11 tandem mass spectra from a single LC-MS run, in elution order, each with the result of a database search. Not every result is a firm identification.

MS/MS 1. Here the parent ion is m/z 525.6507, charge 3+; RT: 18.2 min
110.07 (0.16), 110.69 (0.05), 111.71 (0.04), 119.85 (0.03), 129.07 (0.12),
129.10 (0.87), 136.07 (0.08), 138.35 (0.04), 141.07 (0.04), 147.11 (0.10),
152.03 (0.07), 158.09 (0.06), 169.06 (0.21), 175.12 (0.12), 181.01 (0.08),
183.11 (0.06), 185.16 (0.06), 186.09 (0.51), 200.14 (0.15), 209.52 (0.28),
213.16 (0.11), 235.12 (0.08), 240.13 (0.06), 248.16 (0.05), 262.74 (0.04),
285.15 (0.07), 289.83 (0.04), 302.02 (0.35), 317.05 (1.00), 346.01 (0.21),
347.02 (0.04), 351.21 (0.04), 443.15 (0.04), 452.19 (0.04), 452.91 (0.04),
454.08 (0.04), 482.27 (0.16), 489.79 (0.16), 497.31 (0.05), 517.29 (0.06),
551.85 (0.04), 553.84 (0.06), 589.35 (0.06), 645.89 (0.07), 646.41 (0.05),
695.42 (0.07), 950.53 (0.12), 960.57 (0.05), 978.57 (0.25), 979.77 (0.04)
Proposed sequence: GQVLAKPGSIK(+14.02)PHTK - moderate, 80%
Annotated peaks:
| m/z | ion |
|---|---|
| 147.11 | y1 |
| 248.16 | y2 |
| 482.27 | y4 |
| 978.57 | y9 |
| 489.79 | y9^2 |
| 553.84 | y10^2 |
| 589.35 | y11^2 |
| 645.89 | y12^2 |
| 695.42 | y13^2 |
| 186.09 | b2 |
| 285.15 | b3 |
| 129.10 | y1-H2O |
| 960.57 | y9-H2O |
| 169.06 | b2-NH3 |
| 158.09 | a2 |
| 497.31 | internal PGSIK(+14.02) |
| 110.07 | immonium H |

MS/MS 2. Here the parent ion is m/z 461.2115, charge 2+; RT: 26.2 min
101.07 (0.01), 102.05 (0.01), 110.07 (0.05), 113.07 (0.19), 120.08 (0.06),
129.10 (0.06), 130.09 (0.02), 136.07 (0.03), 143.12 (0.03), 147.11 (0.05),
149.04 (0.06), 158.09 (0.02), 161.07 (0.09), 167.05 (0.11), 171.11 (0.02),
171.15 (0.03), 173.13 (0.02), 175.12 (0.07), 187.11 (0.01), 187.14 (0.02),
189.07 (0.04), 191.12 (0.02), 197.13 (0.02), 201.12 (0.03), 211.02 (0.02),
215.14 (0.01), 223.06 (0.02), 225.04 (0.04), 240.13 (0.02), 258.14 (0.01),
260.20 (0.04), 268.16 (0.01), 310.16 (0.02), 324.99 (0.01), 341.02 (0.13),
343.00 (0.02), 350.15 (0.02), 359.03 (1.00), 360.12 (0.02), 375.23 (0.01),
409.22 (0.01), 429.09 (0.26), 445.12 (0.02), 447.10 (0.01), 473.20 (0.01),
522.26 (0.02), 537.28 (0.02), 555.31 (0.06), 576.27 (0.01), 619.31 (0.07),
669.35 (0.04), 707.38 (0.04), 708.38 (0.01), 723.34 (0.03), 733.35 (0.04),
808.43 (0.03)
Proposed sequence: GMNPM(+15.99)DLK - strong, 85%
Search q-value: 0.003
Annotated peaks:
| m/z | ion |
|---|---|
| 147.11 | y1 |
| 260.20 | y2 |
| 375.23 | y3 |
| 522.26 | y4 |
| 619.31 | y5 |
| 310.16 | y5^2 |
| 733.35 | y6 |
| 189.07 | b2 |
| 129.10 | y1-H2O |
| 130.09 | y1-NH3 |
| 555.31 | y5-CH4SO |
| 669.35 | y6-CH4SO |
| 161.07 | a2 |

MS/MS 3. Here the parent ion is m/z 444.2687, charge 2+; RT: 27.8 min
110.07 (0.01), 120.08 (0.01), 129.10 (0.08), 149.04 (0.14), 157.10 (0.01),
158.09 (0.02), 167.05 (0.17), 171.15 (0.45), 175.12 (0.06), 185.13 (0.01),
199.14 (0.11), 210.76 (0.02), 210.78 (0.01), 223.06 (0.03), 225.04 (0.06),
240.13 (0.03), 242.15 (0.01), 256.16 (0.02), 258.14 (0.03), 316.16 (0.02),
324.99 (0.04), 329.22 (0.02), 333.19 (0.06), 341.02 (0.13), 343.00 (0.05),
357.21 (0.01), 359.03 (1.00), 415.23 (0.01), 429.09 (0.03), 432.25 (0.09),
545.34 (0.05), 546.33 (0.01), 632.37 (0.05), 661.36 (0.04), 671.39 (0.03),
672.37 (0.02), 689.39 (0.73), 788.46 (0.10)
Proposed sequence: VVGSLVGTR - very strong, 99%
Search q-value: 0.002
Annotated peaks:
| m/z | ion |
|---|---|
| 175.12 | y1 |
| 333.19 | y3 |
| 432.25 | y4 |
| 545.34 | y5 |
| 632.37 | y6 |
| 689.39 | y7 |
| 788.46 | y8 |
| 199.14 | b2 |
| 256.16 | b3 |
| 158.09 | y1-NH3 |
| 316.16 | y3-NH3 |
| 415.23 | y4-NH3 |
| 672.37 | y7-NH3 |
| 171.15 | a2 |
| 129.10 | internal VG-CO |
| 157.10 | internal VG |
| 240.13 | internal GSL-H2O |
| 258.14 | internal GSL |
| 357.21 | internal VGSL |

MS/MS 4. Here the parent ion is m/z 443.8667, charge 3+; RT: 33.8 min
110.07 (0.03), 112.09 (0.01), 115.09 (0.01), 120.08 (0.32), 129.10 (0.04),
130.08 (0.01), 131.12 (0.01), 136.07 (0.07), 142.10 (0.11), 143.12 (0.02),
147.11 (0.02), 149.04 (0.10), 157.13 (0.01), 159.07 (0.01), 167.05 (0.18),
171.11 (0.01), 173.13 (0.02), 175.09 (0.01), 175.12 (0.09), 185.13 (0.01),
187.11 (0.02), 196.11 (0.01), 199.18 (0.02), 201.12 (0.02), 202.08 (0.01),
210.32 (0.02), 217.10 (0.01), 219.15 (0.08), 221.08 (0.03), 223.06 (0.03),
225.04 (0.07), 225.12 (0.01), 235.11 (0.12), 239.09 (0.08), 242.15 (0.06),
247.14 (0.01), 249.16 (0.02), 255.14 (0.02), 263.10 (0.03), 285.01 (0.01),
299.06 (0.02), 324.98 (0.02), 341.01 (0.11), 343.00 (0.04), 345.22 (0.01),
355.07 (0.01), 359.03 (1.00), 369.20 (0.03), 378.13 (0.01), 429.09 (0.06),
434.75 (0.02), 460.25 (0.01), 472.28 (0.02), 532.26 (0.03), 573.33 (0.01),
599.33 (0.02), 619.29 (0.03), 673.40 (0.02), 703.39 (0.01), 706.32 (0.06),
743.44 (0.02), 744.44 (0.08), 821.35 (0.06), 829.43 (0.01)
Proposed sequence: FVDFDSSYGHR - strong, 95%
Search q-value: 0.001
Annotated peaks:
| m/z | ion |
|---|---|
| 175.12 | y1 |
| 369.20 | y3 |
| 532.26 | y4 |
| 619.29 | y5 |
| 706.32 | y6 |
| 821.35 | y7 |
| 247.14 | b2 |
| 219.15 | a2 |
| 378.13 | internal DFD |
| 110.07 | immonium H |
| 112.09 | immonium R-NH3 |
| 120.08 | immonium F |
| 136.07 | immonium Y |

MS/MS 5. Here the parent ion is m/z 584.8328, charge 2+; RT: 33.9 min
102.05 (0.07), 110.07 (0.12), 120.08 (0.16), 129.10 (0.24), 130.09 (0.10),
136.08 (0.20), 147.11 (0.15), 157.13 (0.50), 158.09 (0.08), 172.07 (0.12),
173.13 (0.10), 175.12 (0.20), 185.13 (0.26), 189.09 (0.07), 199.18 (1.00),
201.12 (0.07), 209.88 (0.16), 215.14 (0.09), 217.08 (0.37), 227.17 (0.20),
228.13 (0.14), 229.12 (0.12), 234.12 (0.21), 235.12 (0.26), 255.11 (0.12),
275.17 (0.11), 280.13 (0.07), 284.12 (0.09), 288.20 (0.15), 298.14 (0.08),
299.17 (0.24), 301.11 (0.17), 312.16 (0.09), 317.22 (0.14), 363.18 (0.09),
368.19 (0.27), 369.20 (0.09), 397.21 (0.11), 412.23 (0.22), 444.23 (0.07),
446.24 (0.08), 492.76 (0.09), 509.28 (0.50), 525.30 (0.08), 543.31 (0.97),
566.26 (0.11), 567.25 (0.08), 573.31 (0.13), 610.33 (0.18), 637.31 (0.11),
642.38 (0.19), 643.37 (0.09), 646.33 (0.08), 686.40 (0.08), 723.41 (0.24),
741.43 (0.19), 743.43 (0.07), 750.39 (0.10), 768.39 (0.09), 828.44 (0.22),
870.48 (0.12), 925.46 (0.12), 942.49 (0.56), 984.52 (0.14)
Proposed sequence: unknown

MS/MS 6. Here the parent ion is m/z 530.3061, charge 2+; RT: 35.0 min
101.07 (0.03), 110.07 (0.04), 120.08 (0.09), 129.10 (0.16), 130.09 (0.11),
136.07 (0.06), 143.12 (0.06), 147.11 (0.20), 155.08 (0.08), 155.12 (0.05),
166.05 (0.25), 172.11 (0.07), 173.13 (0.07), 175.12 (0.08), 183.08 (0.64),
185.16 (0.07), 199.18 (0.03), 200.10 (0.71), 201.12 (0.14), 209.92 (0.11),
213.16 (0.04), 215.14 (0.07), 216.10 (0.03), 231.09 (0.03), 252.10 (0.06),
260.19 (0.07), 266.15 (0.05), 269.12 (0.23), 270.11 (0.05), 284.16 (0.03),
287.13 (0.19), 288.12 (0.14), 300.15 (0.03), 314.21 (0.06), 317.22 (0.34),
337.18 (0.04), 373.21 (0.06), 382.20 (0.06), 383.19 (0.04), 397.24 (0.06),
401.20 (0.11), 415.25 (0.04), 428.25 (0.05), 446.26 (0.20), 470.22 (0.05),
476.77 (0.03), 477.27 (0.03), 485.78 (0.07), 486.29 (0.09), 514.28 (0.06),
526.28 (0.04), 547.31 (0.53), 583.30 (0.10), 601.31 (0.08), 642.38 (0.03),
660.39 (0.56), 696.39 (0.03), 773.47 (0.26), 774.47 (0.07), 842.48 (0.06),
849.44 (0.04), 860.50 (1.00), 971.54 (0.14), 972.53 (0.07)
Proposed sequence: AQSIITEGLK - very strong, 99%
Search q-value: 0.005
Annotated peaks:
| m/z | ion |
|---|---|
| 147.11 | y1 |
| 260.19 | y2 |
| 317.22 | y3 |
| 446.26 | y4 |
| 547.31 | y5 |
| 660.39 | y6 |
| 773.47 | y7 |
| 860.50 | y8 |
| 200.10 | b2 |
| 287.13 | b3 |
| 129.10 | y1-H2O |
| 130.09 | y1-NH3 |
| 428.25 | y4-H2O |
| 642.38 | y6-H2O |
| 971.54 | y9-NH3 |
| 485.78 | y9-H2O^2 |
| 183.08 | b2-NH3 |
| 269.12 | b3-H2O |
| 270.11 | b3-NH3 |
| 382.20 | b4-H2O |
| 383.19 | b4-NH3 |
| 172.11 | a2 |
| 173.13 | internal SI-CO |
| 201.12 | internal SI |
| 215.14 | internal IT |
| 216.10 | internal QS |
| 231.09 | internal TE |
| 288.12 | internal TEG |
| 300.15 | internal EGL |
| 314.21 | internal SII |
| 401.20 | internal ITEG |
| 415.25 | internal SIIT |
| 101.07 | immonium Q |

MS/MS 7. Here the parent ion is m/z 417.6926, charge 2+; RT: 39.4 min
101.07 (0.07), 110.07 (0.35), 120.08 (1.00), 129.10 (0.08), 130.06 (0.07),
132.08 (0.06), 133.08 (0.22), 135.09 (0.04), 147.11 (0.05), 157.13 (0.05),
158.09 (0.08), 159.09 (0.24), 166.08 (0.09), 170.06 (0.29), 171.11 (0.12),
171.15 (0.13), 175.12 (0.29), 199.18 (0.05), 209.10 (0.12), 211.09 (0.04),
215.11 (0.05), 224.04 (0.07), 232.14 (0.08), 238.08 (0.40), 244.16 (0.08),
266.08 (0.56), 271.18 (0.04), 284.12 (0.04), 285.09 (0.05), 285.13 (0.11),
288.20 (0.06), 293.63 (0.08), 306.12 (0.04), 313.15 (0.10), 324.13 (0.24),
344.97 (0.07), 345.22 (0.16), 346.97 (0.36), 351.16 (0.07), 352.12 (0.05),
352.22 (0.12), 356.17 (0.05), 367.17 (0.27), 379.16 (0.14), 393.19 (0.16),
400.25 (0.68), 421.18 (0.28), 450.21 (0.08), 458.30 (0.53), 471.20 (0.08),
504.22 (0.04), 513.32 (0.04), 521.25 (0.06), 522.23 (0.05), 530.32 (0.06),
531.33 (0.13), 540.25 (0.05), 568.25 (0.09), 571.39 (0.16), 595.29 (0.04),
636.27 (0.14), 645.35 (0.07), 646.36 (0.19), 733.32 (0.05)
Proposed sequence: TPDAHFF - strong, 95%
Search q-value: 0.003
Annotated peaks:
| m/z | ion |
|---|---|
| 166.08 | y1 |
| 313.15 | y2 |
| 450.21 | y3 |
| 521.25 | y4 |
| 636.27 | y5 |
| 733.32 | y6 |
| 367.17 | y6^2 |
| 504.22 | b5-H2O |
| 171.11 | a2 |
| 284.12 | internal PDA |
| 324.13 | internal DAH |
| 356.17 | internal AHF |
| 421.18 | internal PDAH |
| 471.20 | internal DAHF |
| 568.25 | internal PDAHF |
| 110.07 | immonium H |
| 120.08 | immonium F |

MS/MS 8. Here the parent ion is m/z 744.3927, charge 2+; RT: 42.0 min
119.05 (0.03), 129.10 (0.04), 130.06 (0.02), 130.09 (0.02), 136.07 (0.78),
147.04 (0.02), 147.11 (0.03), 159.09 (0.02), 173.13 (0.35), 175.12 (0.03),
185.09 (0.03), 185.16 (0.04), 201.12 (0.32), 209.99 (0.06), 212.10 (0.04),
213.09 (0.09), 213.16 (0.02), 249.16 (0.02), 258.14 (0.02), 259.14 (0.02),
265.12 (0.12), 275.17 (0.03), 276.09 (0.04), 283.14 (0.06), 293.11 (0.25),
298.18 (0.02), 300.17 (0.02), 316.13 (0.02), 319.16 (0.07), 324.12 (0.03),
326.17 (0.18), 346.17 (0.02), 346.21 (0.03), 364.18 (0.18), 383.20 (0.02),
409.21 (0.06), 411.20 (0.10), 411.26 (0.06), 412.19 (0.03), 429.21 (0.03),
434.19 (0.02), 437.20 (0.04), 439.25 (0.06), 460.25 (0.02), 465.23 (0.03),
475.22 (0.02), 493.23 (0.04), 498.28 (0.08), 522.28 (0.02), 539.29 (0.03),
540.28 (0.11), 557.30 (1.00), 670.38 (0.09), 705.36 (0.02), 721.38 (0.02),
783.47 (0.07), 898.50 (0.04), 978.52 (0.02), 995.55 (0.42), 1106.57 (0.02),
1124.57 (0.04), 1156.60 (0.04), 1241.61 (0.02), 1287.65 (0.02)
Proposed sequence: SLYEPDLIPNAQK - very strong, 99%
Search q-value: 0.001
Annotated peaks:
| m/z | ion |
|---|---|
| 147.11 | y1 |
| 275.17 | y2 |
| 346.21 | y3 |
| 460.25 | y4 |
| 557.30 | y5 |
| 670.38 | y6 |
| 783.47 | y7 |
| 898.50 | y8 |
| 995.55 | y9 |
| 498.28 | y9^2 |
| 1287.65 | y11 |
| 201.12 | b2 |
| 364.18 | b3 |
| 493.23 | b4 |
| 129.10 | y1-H2O |
| 130.09 | y1-NH3 |
| 258.14 | y2-NH3 |
| 540.28 | y5-NH3 |
| 978.52 | y9-NH3 |
| 475.22 | b4-H2O |
| 173.13 | a2 |
| 465.23 | a4 |
| 185.09 | internal PD-CO |
| 212.10 | internal PN |
| 213.09 | internal PD |
| 265.12 | internal YE-CO |
| 283.14 | internal PNA |
| 293.11 | internal YE |
| 326.17 | internal PDL |
| 411.20 | internal PNAQ |
| 439.25 | internal PDLI |
| 136.07 | immonium Y |

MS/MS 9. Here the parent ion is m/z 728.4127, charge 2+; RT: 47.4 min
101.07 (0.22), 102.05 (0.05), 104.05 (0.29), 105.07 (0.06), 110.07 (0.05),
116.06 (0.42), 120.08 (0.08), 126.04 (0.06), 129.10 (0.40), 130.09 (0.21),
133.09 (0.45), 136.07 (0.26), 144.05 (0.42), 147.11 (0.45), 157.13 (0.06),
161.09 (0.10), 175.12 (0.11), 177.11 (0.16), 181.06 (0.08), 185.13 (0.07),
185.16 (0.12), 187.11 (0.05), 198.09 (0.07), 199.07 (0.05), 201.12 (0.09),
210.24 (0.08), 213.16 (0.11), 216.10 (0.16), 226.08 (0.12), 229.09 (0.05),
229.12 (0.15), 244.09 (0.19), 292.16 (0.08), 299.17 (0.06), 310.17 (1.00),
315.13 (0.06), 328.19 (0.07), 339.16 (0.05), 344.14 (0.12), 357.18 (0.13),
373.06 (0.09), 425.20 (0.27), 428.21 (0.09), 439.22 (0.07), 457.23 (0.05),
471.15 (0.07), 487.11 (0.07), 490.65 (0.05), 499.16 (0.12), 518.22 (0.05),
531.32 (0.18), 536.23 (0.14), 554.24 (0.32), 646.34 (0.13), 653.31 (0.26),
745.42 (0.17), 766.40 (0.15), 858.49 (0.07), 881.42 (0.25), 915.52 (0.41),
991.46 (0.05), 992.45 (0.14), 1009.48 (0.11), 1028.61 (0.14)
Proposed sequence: LANELGLVDGSVLR - strong, 90%
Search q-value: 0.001
Annotated peaks:
| m/z | ion |
|---|---|
| 175.12 | y1 |
| 531.32 | y5 |
| 646.34 | y6 |
| 745.42 | y7 |
| 858.49 | y8 |
| 915.52 | y9 |
| 1028.61 | y10 |
| 185.13 | b2 |
| 299.17 | b3 |
| 428.21 | b4 |
| 157.13 | a2 |
| 102.05 | immonium E |

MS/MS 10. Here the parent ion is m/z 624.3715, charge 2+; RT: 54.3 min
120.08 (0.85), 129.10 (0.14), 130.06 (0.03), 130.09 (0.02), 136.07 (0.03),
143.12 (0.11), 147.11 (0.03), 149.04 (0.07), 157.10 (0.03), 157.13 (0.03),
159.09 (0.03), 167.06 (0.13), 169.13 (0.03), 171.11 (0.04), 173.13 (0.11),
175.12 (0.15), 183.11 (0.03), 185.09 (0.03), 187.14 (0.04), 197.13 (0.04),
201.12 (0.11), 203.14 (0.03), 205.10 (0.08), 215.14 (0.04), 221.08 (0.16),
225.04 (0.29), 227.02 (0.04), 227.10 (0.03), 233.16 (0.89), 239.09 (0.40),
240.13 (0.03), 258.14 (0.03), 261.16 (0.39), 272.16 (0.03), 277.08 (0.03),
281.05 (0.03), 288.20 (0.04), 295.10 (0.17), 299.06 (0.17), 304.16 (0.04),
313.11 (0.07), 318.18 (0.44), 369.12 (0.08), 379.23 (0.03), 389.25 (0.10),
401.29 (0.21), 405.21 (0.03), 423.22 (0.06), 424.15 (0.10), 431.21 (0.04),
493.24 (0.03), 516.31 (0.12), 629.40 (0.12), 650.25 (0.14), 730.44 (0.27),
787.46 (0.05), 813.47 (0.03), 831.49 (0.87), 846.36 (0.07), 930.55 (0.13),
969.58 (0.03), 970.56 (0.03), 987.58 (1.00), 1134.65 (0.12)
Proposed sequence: unassigned

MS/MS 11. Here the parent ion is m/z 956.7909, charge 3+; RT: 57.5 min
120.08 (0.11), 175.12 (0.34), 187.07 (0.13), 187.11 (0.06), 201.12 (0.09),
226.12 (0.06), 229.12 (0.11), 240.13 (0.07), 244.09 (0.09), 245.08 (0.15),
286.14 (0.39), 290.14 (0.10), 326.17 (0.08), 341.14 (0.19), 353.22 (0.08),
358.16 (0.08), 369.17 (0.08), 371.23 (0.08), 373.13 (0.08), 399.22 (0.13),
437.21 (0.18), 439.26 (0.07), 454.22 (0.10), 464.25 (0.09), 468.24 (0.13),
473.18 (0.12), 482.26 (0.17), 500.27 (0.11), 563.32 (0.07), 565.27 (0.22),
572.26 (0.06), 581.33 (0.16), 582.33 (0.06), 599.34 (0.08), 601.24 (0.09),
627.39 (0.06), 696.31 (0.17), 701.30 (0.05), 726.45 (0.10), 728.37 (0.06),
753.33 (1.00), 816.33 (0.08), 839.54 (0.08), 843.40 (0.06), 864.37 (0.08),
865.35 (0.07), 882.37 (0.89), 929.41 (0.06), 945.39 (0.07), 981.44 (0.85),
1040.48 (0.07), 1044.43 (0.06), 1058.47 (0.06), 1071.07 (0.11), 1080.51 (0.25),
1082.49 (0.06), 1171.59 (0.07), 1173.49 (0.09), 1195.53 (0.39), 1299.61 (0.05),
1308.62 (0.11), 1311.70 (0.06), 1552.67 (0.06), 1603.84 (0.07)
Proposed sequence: EGVITVEEGTGLQDELDVVEGMQFDR at M+3 - very strong, 99%
Annotated peaks:
| m/z | ion |
|---|---|
| 175.12 | y1 |
| 290.14 | y2 |
| 437.21 | y3 |
| 565.27 | y4 |
| 696.31 | y5 |
| 753.33 | y6 |
| 882.37 | y7 |
| 981.44 | y8 |
| 1080.51 | y9 |
| 1195.53 | y10 |
| 1308.62 | y11 |
| 187.07 | b2 |
| 286.14 | b3 |
| 399.22 | b4 |
| 500.27 | b5 |
| 599.34 | b6 |
| 864.37 | y7-H2O |
| 865.35 | y7-NH3 |
| 482.26 | b5-H2O |
| 581.33 | b6-H2O |
| 371.23 | a4 |
| 201.12 | internal TV |
| 229.12 | internal VE |
| 244.09 | internal QD |
| 245.08 | internal DE |
| 358.16 | internal VEE |
| 373.13 | internal QDE |
| 473.18 | internal DELD |
| 120.08 | immonium F |

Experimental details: enzyme=trypsin. Instrument for these spectra: Q Exactive HF-X.